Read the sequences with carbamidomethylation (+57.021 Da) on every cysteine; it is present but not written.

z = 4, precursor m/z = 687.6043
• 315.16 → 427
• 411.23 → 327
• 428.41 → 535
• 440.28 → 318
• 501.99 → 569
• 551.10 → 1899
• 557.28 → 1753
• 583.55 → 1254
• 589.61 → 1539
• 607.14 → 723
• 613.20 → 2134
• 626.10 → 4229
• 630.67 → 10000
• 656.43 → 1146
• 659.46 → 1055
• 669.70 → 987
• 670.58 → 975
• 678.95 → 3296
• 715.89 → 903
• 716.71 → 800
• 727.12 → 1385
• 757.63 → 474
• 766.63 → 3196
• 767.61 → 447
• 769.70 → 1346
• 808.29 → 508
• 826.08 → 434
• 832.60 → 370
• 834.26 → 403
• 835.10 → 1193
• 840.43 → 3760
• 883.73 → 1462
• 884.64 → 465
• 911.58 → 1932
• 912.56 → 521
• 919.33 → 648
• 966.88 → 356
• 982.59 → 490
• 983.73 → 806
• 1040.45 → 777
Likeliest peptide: NDPDKVLEAPHTTVIDRLDEATAAR, confident
PTMs: none
Formula: C116H191N35O42
Calculated monoisotopic mass: 2746.3886 Da
Backbone bonds with an ion: 10 of 24
Measured neutral mass: 2746.388 Da
Ion assignments: y9(2+) = 501.99; y15(3+) = 557.28; y16(3+) = 589.61; y17(3+) = 613.20; y12-H2O(2+) or y18(3+) = 656.43; b12(2+) = 659.46; y13(2+) = 715.89; y20(3+) = 727.12; y14(2+) = 766.63; y21(3+) = 769.70; y15-H2O(2+) = 826.08; y15(2+) or b23(3+) = 835.10; y23(3+) = 840.43; y16(2+) = 883.73; b8 = 911.58; b8 13C = 912.56; y17(2+) = 919.33; b9 = 982.59; y18(2+) = 983.73

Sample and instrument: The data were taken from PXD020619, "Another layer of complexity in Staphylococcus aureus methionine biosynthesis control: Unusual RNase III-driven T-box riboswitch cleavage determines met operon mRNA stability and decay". Species: Staphylococcus aureus subsp. aureus str. Newman. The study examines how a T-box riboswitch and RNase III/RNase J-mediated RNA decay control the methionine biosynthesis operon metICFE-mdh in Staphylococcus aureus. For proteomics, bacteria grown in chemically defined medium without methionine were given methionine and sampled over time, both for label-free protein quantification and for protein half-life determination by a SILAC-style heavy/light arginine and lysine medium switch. The enzyme used for digestion was trypsin. Expect fragment mass errors of up to 0.5 m/z.